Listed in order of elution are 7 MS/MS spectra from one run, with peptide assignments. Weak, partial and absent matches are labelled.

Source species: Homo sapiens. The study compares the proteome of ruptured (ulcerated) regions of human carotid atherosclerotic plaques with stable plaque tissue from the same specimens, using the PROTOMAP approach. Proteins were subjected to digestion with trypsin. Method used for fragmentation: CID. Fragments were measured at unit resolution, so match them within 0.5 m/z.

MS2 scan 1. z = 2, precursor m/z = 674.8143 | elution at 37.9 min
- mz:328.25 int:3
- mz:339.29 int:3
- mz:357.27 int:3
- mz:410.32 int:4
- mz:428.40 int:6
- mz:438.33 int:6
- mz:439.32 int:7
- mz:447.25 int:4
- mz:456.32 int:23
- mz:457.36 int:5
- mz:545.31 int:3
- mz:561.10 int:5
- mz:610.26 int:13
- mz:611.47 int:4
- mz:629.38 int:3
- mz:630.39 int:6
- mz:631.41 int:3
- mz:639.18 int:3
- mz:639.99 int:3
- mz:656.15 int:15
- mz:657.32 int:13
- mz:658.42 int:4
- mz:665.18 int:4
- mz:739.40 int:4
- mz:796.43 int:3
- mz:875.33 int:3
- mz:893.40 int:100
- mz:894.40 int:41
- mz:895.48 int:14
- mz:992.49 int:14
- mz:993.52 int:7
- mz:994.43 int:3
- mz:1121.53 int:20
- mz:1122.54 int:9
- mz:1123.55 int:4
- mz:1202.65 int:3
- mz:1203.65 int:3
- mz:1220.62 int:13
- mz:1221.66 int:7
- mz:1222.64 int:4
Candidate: KVEVPGEC(cam)C(pam)EK (75%)
Neutral mass: 1347.614 Da
Peak identities:
b3-H2O 339.29
b3 357.27
a4 428.40
b4-H2O 438.33
b4-NH3 439.32
y7++ 447.25
b4 456.32
b4 M+1 457.36
y4 610.26
y6 796.43
y7-H2O 875.33
y7 893.40
y7 M+1 894.40
y8 992.49
y8 M+1 993.52
y9 1121.53
y9 M+1 1122.54
y10 1220.62
y10 M+1 1221.66

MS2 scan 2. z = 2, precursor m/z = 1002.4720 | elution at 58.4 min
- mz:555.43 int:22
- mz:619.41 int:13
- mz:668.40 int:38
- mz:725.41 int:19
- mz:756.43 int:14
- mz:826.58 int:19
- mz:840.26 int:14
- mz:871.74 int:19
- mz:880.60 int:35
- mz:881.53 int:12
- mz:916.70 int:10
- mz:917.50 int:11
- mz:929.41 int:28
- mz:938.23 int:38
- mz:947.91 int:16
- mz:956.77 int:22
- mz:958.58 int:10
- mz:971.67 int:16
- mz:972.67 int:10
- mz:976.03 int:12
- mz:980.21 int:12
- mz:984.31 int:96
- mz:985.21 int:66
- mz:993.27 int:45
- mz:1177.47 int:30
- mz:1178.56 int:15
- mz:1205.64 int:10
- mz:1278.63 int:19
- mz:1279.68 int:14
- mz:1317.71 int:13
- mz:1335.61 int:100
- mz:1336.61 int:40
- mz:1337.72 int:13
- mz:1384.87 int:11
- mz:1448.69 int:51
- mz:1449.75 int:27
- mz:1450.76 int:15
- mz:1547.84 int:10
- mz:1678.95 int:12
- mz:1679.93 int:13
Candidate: KPVMVIGTC(cam)TC(cam)HTNC(cam)PK at M+1 (99%)
Share of listed intensity explained: 62%; Bonds covered: 9 of 16; Neutral mass: 2002.929 Da (M+1 peak); Order not shown by the fragments: P2-V3, C9-C11, T13-K17
Peak identities:
b5 555.43
y5 619.41
b6 or y11++ 668.40
b7 725.41
y6 756.43
b8 826.58
y14++ 840.26
b15++ or y15-H2O++ 880.60
y16++ 938.23
a9 958.58
p-H2O++ 993.27
y9 1177.47
y9 M+1 1178.56
y10 1278.63
y10 M+1 1279.68
y11 1335.61
y11 M+1 1336.61
b12 1384.87
y12 1448.69
y12 M+1 1449.75
y13 1547.84
y14 1678.95
y14 M+1 1679.93

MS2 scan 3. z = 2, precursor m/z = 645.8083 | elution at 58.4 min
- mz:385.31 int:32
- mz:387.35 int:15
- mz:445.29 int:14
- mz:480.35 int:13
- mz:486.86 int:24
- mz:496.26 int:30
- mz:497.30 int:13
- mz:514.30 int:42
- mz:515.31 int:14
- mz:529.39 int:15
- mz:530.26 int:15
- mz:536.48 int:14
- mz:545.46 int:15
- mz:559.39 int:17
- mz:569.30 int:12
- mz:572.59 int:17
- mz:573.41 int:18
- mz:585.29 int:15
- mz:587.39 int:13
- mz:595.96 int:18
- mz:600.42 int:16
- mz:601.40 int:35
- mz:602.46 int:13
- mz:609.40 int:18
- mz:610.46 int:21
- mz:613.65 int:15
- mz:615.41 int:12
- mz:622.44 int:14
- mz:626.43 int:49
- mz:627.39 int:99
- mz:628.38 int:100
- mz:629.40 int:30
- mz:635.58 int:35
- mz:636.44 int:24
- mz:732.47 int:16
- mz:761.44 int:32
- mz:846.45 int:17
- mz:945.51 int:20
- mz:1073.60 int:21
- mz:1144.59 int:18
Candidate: SRWETGEVQAQ (55%)
Neutral mass: 1289.602 Da
Peak identities:
y4 445.29
b4 559.39
y7 732.47
b7 846.45
b8 945.51
b9 1073.60
b10 1144.59

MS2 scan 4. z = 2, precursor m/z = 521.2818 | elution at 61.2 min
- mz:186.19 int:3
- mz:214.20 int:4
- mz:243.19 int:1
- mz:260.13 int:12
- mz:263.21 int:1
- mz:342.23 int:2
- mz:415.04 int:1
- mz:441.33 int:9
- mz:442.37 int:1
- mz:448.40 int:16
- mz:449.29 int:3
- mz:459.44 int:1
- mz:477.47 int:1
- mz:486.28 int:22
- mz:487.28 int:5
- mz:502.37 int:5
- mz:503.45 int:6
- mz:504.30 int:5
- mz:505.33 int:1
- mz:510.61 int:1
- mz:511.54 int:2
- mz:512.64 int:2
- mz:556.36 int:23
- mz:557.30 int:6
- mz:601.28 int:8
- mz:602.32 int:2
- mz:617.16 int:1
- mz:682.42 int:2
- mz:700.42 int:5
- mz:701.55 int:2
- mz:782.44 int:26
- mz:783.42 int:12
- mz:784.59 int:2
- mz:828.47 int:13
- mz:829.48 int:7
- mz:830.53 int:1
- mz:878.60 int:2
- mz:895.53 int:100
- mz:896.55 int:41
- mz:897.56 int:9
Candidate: VLEVN(deam)PQNK (95%)
Precursor error: -1.1 ppm; Share of listed intensity explained: 61%; Bonds covered: 4 of 8; Neutral mass: 1040.549 Da; Order not shown by the fragments: V1-E3, P6-N8
Peak identities:
b3 342.23
b4 441.33
b4 M+1 442.37
y4 486.28
y4 M+1 487.28
b5 556.36
b5 M+1 557.30
y5 601.28
y5 M+1 602.32
y6 700.42
y6 M+1 701.55
b8 895.53
b8 M+1 896.55

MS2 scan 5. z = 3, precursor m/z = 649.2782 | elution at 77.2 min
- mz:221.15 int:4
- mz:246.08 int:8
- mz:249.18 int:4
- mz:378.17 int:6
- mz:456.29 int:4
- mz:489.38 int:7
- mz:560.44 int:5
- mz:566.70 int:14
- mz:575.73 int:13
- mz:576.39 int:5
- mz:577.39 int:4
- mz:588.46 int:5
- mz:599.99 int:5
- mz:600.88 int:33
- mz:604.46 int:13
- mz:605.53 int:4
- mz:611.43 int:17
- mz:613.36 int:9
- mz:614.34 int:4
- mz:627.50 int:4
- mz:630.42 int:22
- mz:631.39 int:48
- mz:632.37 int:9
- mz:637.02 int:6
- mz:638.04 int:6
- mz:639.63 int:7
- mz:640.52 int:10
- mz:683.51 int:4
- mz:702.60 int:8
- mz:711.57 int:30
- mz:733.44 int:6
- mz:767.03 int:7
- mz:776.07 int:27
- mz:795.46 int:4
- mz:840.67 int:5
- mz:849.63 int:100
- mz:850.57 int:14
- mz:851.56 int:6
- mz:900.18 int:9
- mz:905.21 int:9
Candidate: FTFEEAAKEC(cam)EN(deam)QDAR (95%)
Precursor error: -1.6 ppm; Share of listed intensity explained: 51%; Bonds covered: 10 of 15; Neutral mass: 1944.813 Da; Order not shown by the fragments: E5-A6, K8-C10, Q13-D14, A15-R16
Peak identities:
a2 221.15
y2 246.08
b2 249.18
y4 489.38
y14+++ or y9-H2O++ 566.70
y9++ 575.73
y5 604.46
y5 M+1 605.53
y10++ 611.43
y12++ 711.57
y6 733.44
y13++ 776.07
y14++ 849.63
y15++ 900.18

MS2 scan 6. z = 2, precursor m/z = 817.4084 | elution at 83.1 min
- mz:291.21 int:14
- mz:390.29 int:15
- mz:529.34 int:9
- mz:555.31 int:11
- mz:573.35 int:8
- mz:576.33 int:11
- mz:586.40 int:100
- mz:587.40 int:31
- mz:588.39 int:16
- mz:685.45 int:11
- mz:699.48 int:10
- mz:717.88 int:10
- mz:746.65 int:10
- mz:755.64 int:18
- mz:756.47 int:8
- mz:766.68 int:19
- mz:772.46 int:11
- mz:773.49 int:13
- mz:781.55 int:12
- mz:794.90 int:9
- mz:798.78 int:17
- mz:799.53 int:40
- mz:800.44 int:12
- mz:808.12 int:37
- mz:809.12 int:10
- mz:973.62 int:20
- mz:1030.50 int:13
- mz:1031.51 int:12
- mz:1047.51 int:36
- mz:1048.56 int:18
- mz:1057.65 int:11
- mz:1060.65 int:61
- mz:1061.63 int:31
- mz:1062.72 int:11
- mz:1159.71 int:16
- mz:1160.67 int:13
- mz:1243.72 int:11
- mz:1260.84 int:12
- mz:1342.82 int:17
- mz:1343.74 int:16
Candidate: KNQDSEVDGGITLEK at M+1 (20%) / TAEAGGVTGKGQDGIGSK at M+1 (5%)
More than one peptide fits the precursor and some of the fragments.
Neutral mass: 1632.802 Da (M+1 peak)
Peak identities for the first candidate:
b5-H2O 555.31
b5 573.35
y5-NH3 586.40
y5-NH3 M+1 587.40
b6-NH3 685.45
y7-H2O 699.48
a7 773.49
p-H2O++ 808.12
b9 973.62
b10 1030.50
y10 1060.65
y10 M+1 1061.63

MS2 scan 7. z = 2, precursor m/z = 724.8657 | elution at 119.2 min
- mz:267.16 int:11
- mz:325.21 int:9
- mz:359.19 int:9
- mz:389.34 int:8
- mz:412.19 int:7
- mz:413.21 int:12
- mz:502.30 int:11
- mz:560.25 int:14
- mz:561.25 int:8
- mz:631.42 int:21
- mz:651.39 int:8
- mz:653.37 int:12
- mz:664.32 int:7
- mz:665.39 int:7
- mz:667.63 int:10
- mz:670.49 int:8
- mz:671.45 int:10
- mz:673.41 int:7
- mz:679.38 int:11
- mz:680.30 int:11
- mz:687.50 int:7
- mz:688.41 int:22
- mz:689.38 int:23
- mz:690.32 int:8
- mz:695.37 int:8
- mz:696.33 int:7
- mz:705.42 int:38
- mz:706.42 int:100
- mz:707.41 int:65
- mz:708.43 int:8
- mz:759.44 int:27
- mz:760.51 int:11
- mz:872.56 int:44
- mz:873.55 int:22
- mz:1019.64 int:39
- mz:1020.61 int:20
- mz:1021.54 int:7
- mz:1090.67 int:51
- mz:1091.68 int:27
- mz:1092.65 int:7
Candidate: NN(deam)EAFLQELELK (90%) / N(deam)NEAFLQELELK (5%)
Positional isomers that this scan does not fully resolve.
Precursor error: -1.8 ppm; Share of listed intensity explained: 45%; Bonds covered: 7 of 11; Neutral mass: 1447.717 Da; Order not shown by the fragments: N1-E3, E10-K12
Peak identities for the first candidate:
b3 359.19
y3 389.34
b4-H2O 412.19
b4-NH3 413.21
y4 502.30
b5-NH3 560.25
y5 631.42
b6-NH3 673.41
y6 759.44
y6 M+1 760.51
y7 872.56
y7 M+1 873.55
y8 1019.64
y8 M+1 1020.61
y9 1090.67
y9 M+1 1091.68